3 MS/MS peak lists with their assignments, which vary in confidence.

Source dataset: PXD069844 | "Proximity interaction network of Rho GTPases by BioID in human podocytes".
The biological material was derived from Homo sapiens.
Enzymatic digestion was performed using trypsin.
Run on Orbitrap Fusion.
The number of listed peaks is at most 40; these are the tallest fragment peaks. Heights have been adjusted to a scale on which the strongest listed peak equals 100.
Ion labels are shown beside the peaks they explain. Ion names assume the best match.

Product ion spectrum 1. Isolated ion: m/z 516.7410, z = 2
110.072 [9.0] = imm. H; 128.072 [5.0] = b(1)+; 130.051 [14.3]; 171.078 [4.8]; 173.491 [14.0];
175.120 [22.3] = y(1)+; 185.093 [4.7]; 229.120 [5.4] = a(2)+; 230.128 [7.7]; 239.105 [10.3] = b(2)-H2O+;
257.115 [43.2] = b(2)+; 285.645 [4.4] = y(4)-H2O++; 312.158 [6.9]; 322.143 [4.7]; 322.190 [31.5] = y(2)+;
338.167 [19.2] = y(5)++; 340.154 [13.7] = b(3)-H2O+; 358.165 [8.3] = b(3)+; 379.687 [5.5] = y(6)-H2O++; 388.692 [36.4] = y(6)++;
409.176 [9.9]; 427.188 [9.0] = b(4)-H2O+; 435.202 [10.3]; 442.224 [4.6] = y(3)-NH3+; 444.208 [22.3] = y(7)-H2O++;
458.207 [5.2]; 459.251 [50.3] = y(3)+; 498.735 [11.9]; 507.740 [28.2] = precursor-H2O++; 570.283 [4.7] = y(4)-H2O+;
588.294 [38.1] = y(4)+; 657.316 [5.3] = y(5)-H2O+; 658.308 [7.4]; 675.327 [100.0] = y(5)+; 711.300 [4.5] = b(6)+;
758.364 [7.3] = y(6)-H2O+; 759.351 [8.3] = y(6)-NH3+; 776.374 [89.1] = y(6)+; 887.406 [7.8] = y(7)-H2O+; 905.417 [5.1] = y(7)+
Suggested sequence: [Formyl]-VETSEHFR, highly likely, 90%

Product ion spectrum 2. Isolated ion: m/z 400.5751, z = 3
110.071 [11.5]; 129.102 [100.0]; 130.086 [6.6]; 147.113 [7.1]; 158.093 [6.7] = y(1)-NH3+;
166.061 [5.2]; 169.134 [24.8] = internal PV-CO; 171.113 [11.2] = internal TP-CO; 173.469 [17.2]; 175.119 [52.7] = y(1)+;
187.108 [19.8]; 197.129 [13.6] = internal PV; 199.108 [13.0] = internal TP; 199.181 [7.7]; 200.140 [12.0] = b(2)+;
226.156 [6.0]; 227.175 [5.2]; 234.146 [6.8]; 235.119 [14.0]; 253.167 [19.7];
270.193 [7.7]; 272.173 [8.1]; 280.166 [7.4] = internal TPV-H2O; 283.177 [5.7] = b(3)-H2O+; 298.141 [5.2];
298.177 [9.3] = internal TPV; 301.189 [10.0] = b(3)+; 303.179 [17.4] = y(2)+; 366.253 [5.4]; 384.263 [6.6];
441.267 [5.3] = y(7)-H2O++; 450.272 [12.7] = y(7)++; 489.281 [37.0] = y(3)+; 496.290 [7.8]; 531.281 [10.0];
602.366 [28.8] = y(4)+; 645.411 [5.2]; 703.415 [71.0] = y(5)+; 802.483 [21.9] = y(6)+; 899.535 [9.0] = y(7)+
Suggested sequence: AKTPVTLK[Carboxymethyl]QR, more likely than not, 75%

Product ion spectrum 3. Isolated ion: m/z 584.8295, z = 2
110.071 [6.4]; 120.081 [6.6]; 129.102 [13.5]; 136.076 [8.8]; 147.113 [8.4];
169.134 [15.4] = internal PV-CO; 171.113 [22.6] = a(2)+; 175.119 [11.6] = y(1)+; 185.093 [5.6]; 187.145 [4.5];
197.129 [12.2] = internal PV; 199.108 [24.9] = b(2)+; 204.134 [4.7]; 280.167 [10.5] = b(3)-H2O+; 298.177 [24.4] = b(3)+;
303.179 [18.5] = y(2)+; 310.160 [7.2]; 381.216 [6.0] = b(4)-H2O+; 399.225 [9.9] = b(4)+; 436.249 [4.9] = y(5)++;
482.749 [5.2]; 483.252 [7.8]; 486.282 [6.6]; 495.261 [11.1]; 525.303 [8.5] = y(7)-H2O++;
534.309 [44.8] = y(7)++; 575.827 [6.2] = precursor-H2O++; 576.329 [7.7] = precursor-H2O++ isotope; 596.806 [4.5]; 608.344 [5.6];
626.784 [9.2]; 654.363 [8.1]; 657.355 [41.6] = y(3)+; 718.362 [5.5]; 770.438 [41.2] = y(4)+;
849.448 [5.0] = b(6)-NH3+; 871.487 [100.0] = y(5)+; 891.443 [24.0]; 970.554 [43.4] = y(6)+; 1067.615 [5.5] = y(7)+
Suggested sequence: TPVTLK[Biotin]QR, highly likely, 90%